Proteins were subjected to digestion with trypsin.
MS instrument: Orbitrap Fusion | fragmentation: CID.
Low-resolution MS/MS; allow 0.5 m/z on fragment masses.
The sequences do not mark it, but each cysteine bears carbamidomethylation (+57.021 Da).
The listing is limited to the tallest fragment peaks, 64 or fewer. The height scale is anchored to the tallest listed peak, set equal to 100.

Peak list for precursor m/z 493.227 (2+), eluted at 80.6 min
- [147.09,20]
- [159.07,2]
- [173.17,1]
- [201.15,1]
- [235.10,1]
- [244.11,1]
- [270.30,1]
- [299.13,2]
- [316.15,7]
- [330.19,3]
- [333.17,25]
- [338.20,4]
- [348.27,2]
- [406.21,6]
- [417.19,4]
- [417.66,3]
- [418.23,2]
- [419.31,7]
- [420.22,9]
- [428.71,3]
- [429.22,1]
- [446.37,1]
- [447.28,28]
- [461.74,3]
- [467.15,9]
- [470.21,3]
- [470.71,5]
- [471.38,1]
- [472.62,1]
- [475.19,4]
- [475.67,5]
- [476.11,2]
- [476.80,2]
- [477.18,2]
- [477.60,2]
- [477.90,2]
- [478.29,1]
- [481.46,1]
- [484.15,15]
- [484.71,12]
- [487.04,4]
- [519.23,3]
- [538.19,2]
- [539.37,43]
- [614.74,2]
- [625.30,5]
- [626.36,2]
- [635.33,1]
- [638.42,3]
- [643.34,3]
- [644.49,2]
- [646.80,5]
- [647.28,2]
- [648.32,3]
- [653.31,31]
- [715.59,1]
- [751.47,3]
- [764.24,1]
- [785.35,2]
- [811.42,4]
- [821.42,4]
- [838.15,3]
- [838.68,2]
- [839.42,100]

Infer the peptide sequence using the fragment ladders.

The precursor ion (m/z 493.227, charge 2+) has a neutral mass of 984.439 Da.

Here is the y series, read from the C-terminus and starting from water plus a proton (19.018):
y1 147.09: +128.07 = K/Q
y2 333.17: +186.08 = W
y3 519.23: +186.06 = W
y4 648.32: +129.09 = E
y5 785.35: +137.03 = H
Remaining mass between the last y ion and MH+: 200.10 = possibly A + E, or L/I + S, or T + V

From a start of one proton (1.007), the b ions read from the N-terminal end:
b? 338.20: +337.19 = an unread stretch
b? 467.15: +128.95 = E
b? 653.31: +186.16 = W
b? 839.42: +186.11 = W
From the last b ion to the whole peptide (MH+ - H2O): 128.02 = K/Q

These singly charged ions give only part of the sequence: [gap 200.10]HEWW(K/Q).

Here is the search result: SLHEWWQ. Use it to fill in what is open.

200.10 Da is SL, whose residues add up to 200.116.
The whole peptide comes to 984.445 Da, against 984.439 measured.

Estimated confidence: 0.99
Peak assignments: 147.09 -> y(1)+, 333.17 -> y(2)+, 519.23 -> y(3)+, 648.32 -> y(4)+, 785.35 -> y(5)+, 338.20 -> b(3)+, 467.15 -> b(4)+, 653.31 -> b(5)+, 839.42 -> b(6)+, 420.22 -> b(6)++, 316.15 -> y(2)-NH3+, 821.42 -> b(6)-H2O+, 625.30 -> a(5)+, 811.42 -> a(6)+, 484.15 -> prec-H2O++